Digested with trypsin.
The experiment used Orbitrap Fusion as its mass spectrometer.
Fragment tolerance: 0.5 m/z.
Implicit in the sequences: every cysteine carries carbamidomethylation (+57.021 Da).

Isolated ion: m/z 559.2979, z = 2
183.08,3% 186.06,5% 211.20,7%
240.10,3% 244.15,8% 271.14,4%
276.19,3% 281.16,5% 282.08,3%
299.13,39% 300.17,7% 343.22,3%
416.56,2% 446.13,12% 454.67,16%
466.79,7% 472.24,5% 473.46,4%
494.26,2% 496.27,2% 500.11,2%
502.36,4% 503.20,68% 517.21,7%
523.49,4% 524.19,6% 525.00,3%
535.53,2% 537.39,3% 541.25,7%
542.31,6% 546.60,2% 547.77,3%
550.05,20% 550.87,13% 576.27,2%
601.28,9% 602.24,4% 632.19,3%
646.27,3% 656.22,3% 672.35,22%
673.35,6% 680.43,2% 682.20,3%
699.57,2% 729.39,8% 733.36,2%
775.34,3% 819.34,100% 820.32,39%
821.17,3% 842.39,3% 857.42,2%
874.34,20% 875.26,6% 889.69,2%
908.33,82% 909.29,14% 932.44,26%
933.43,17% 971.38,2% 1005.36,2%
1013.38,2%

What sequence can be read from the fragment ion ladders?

In neutral form, the 2+ precursor at m/z 559.2979 has a mass of 1116.581 Da.

y ladder (C-terminus first), start = water + proton (19.018):
y2 244.15: +225.13 = tentatively K/Q + P, order unknown
y3 343.22: +99.07 = V
y4 472.24: +129.02 = E
y5 601.28: +129.04 = E
y6 672.35: +71.07 = A
y7 819.34: +146.99 = F
y8 932.44: +113.10 = L/I
MH+ exceeds the last y ion by 185.15, corresponding to tentatively A + N, or G + K/Q, order unknown

b ions: N-terminus first, starting mass one proton (1.007):
b2 186.06: +185.05 = tentatively A + N, or G + K/Q, order unknown
b3 299.13: +113.07 = L/I
b4 446.13: +147.00 = F
b5 517.21: +71.08 = A
b6 646.27: +129.06 = E
b7 775.34: +129.07 = E
b8 874.34: +99.00 = V
b9 971.38: +97.04 = P
Whole peptide (MH+, less water) minus the last b ion: 128.20 = K/Q

These steps get as far as (185.05 Da)LFAEEVP(K/Q), leaving the gaps open. L = Leu or Ile.

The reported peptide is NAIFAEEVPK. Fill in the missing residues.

- NA: calculated 185.080, observed 185.05
Calculated mass 1116.582 Da; observed 1116.581 Da.

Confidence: near certain
Ions assigned:
244.15 y2+
343.22 y3+
472.24 y4+
601.28 y5+
672.35 y6+
819.34 y7+
932.44 y8+
466.79 y8++
502.36 y9++
186.06 b2+
299.13 b3+
446.13 b4+
517.21 b5+
646.27 b6+
775.34 b7+
874.34 b8+
971.38 b9+
281.16 b3-H2O+
500.11 b5-NH3+
857.42 b8-NH3+
271.14 a3+
550.05 precursor-H2O++
602.24 y5+ isotope
673.35 y6+ isotope
820.32 y7+ isotope
875.26 b8+ isotope
933.43 y8+ isotope